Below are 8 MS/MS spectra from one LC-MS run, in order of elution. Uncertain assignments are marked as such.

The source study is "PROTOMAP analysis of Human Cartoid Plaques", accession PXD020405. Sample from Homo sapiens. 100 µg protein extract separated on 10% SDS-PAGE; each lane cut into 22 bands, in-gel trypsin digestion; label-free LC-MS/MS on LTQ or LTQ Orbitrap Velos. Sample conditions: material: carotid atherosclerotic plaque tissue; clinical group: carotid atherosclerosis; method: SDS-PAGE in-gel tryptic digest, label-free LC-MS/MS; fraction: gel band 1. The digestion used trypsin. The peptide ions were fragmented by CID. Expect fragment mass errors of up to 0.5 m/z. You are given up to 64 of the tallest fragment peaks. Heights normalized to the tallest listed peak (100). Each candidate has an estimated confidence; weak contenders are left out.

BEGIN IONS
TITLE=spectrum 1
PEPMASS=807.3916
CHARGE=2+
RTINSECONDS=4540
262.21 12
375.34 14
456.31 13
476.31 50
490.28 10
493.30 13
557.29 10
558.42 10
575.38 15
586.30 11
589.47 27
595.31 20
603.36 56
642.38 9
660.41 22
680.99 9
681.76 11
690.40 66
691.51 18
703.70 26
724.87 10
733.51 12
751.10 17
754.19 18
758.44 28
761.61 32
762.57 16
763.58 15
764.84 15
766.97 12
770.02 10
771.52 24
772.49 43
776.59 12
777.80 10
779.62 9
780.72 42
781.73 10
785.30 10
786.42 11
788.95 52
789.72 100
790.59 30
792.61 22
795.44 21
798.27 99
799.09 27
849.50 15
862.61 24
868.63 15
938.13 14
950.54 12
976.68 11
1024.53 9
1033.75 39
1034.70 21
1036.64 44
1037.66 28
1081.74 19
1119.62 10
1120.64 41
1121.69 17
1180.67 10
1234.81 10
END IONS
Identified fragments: y2+ (262.21); y3+ (375.34); y4+ (476.31); y5+ (589.47); y7+ (761.61); y8+ (862.61); y9+ (976.68); y10+ (1033.75); y11+ (1120.64); y6+ or y14++ (690.40); prec-H2O++ (798.27); y7+ isotope (762.57); y10+ isotope (1034.70); y11+ isotope (1121.69)
Putative IDs:
- FSGSN(deam)SGNTATLTISR, 0.70
- FSGSNSGNTATLTISR picked at isotope +1, 0.15

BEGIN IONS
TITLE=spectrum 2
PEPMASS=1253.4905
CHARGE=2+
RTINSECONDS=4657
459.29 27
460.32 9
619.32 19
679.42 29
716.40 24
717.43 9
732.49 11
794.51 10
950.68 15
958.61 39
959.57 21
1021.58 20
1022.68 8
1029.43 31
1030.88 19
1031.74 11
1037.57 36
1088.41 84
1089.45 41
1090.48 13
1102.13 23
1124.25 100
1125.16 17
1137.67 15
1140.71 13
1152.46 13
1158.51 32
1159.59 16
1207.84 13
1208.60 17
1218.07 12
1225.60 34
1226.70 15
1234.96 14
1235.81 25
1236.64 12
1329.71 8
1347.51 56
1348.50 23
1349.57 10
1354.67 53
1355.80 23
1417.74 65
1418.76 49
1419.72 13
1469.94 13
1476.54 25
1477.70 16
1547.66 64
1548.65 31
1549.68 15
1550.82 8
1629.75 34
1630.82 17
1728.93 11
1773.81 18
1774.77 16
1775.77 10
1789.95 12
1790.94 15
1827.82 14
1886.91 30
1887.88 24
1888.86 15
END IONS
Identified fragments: y5+ (679.42); y6+ (794.51); y9+ (1021.58); y11+ (1225.60); y12+ (1354.67); y14+ (1629.75); y15+ (1728.93); y16+ (1888.86); y19++ (1102.13); b9+ (1152.46); b16+ (1827.82); y11-NH3+ (1208.60); y18++ or b8+ (1037.57); y9+ isotope (1022.68); y11+ isotope (1226.70); y12+ isotope (1355.80); y14+ isotope (1630.82)
Putative IDs:
- C(cam)E(me)EGQC(cam)VC(cam)DEGFAGVDC(cam)SEKR, 0.75
- C(cam)EE(me)GQC(cam)VC(cam)DEGFAGVDC(cam)SEKR, 0.15
The fragments leave the site open.

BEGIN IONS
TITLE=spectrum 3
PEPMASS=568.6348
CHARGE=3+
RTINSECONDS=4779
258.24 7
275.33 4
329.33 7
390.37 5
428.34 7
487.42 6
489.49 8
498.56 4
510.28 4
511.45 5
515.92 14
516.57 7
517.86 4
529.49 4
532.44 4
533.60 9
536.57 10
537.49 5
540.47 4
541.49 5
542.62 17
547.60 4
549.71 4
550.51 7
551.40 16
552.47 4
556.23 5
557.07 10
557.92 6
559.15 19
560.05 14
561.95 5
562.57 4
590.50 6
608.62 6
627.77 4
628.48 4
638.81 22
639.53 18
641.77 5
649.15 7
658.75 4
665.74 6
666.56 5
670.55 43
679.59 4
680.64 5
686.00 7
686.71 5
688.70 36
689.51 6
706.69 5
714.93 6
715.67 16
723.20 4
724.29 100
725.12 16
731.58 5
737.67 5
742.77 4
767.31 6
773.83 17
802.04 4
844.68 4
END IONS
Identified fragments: y3+ (390.37); y4+ (489.49); y5+ (590.50); y9++ (517.86); y11++ (638.81); y12++ (688.70); y13++ (724.29); y14++ (773.83); y15++ (802.04); b3+ (258.24); b4+ (329.33); b5+ (428.34); b7+ (670.55)
Putative IDs:
- TGVAVNKPAEFTVD(cam)AK, 0.60

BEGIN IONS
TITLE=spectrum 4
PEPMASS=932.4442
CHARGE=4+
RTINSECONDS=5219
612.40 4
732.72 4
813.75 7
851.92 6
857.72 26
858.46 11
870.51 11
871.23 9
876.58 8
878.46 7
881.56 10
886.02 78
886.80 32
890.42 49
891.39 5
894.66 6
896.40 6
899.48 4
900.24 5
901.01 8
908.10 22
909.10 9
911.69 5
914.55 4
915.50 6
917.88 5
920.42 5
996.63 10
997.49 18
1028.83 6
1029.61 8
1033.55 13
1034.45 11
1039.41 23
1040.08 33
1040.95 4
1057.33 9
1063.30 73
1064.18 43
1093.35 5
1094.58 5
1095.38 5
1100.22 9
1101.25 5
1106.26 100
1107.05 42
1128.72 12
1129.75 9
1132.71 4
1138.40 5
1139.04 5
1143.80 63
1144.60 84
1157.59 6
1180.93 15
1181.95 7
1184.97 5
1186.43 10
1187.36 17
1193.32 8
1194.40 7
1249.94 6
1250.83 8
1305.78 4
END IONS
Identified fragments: -
Putative IDs: no confident match

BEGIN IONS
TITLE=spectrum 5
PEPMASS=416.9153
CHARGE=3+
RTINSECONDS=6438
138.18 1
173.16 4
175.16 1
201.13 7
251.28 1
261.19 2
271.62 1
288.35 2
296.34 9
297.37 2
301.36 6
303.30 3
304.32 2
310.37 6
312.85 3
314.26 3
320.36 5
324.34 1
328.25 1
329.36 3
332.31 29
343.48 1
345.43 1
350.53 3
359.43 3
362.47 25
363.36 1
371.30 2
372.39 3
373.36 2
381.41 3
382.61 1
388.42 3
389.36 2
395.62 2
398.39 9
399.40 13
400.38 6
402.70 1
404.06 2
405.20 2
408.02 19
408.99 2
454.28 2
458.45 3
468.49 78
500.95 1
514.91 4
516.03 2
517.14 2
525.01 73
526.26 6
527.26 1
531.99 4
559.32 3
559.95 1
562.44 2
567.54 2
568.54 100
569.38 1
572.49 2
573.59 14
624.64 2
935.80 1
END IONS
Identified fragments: y4+ (567.54); y6++ (362.47); y8++ (468.49); y9++ (525.01); y10++ (568.54); b2+ (201.13); b3+ (314.26); b8++ (398.39); b3-H2O+ (296.34); a2+ (173.16)
Putative IDs:
- ISIPDVGLH(cam)LK, 0.70

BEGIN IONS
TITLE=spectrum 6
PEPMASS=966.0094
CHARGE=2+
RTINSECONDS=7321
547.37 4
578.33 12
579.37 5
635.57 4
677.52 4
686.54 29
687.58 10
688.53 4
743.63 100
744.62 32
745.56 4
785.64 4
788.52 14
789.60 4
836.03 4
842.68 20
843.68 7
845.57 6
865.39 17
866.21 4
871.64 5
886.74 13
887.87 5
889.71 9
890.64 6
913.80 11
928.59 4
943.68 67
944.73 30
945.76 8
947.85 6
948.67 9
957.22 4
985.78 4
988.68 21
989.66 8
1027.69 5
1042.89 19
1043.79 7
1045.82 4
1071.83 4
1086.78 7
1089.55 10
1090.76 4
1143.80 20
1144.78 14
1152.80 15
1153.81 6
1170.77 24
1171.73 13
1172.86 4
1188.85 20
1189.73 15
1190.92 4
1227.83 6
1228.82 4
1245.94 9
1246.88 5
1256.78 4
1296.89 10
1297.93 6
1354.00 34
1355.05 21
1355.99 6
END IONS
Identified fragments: y4+ (547.37); y6+ (743.63); y7+ (842.68); y8+ (943.68); y9+ (1042.89); y10+ (1143.80); y11+ (1256.78); y12+ (1354.00); y12++ (677.52); b5+ (578.33); b7+ (788.52); b8+ (889.71); b9+ (988.68); b10+ (1089.55); b11+ (1188.85); b8-H2O+ (871.64); b10-H2O+ (1071.83); b11-H2O+ (1170.77); prec-H2O++ (957.22); b5+ isotope (579.37); y6+ isotope (744.62); b7+ isotope (789.60); y7+ isotope (843.68); b8+ isotope (890.64); y8+ isotope (944.73); b9+ isotope (989.66); y9+ isotope (1043.79); y10+ isotope (1144.78); b11-H2O+ isotope (1171.73); b11+ isotope (1189.73); y12+ isotope (1355.05)
Putative IDs:
- LFDSDPITVTVPVE(cam)VSR, 0.70

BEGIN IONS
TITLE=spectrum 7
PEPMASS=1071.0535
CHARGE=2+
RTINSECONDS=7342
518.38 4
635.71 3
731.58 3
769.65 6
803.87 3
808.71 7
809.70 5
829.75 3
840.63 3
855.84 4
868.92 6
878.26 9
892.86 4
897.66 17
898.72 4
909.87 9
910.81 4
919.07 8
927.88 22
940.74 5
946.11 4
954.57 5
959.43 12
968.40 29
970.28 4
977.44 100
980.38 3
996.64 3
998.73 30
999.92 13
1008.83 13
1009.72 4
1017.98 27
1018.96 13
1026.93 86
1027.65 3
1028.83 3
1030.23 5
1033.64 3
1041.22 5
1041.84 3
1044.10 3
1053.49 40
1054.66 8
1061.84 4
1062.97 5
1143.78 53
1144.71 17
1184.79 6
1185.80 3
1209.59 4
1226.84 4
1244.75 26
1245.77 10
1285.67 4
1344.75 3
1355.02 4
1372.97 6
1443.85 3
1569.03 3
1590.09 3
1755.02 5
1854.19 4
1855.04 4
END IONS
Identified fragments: y9+ (897.66); y10+ (998.73); y12+ (1184.79); y14+ (1372.97); y15+ (1443.85); b8+ (769.65); b12+ (1143.78); b13+ (1244.75); b16+ (1569.03); b18+ (1755.02); b19+ (1854.19); b11-H2O+ (996.64); b13-H2O+ (1226.84); y9+ isotope (898.72); y10+ isotope (999.92); b12+ isotope (1144.71); y12+ isotope (1185.80); b13+ isotope (1245.77); b19+ isotope (1855.04)
Putative IDs:
- TPVLSAEASTGETPNLGEVVVA, 0.90
Molecular formula: C92H153N23O35 | Precursor mass error: +1.2 ppm

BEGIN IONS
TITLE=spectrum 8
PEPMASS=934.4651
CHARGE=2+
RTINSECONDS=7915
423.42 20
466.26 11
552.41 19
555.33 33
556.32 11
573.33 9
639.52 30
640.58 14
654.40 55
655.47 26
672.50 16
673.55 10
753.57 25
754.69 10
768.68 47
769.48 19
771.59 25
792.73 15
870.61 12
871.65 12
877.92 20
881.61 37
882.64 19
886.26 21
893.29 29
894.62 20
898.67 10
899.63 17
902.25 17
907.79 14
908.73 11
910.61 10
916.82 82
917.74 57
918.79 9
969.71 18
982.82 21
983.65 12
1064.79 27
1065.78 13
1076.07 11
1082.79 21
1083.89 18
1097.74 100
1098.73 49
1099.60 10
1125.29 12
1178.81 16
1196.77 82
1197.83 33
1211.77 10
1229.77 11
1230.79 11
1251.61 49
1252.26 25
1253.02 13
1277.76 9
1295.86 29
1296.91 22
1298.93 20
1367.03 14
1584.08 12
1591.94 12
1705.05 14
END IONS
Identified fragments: y3+ (423.42); y4+ (552.41); y5+ (639.52); y6+ (768.68); y7+ (881.61); y8+ (982.82); y9+ (1097.74); y10+ (1196.77); y11+ (1295.86); b5+ (573.33); b6+ (672.50); b7+ (771.59); b11+ (1229.77); b5-H2O+ (555.33); b6-H2O+ (654.40); b7-H2O+ (753.57); b9-H2O+ (969.71); b10-H2O+ (1082.79); b11-H2O+ (1211.77); b5-H2O+ isotope (556.32); y5+ isotope (640.58); b6-H2O+ isotope (655.47); b7-H2O+ isotope (754.69); y7+ isotope (882.64); y8+ isotope (983.65); b10-H2O+ isotope (1083.89); y9+ isotope (1098.73); y10+ isotope (1197.83); y11+ isotope (1296.91)
Putative IDs:
- EVSE(cam)AVVDTLESEYLK, 0.35
- E(cam)VSEAVVDTLESEYLK, 0.35
The fragments leave the site open.